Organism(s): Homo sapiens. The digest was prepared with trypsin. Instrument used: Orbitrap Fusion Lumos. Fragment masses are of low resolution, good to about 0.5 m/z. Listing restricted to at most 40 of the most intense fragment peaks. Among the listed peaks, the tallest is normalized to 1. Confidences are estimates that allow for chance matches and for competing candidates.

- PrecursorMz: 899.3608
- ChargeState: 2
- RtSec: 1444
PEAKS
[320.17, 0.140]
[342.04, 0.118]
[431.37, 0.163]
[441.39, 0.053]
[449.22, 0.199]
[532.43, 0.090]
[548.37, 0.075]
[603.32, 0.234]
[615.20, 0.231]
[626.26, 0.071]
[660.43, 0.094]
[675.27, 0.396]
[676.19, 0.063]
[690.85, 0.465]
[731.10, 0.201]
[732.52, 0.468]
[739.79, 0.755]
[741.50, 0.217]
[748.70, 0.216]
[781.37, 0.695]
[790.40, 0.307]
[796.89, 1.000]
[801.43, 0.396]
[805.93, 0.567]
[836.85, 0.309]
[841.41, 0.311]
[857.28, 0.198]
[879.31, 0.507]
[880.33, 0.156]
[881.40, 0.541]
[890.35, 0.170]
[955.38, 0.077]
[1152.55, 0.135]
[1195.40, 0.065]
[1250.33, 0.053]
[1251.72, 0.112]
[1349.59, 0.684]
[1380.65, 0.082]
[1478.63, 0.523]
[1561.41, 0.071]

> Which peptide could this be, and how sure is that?
(tmt)-SNTAGS(ph)QS(ph)QVETEA
Estimated confidence: 98%

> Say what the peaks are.
320.17 = y3, 431.37 = b2, 449.22 = y4, 532.43 = b3, 548.37 = y5, 603.32 = b4, 660.43 = b5, 890.35 = precursor-H2O²⁺, 955.38 = b7, 1152.55 = b9-H3PO4, 1195.40 = y10, 1250.33 = b9, 1251.72 = b10-H3PO4, 1349.59 = b10, 1380.65 = b11-H3PO4, 1478.63 = b11

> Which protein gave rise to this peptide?
Peptidyl-prolyl cis-trans isomerase FKBP4 (FKBP4, Q02790), residues 446 to 459.

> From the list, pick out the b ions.
b2, b3, b4, b5, b7, b9, b10 and b11.

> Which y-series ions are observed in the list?
y3, y4, y5 and y10.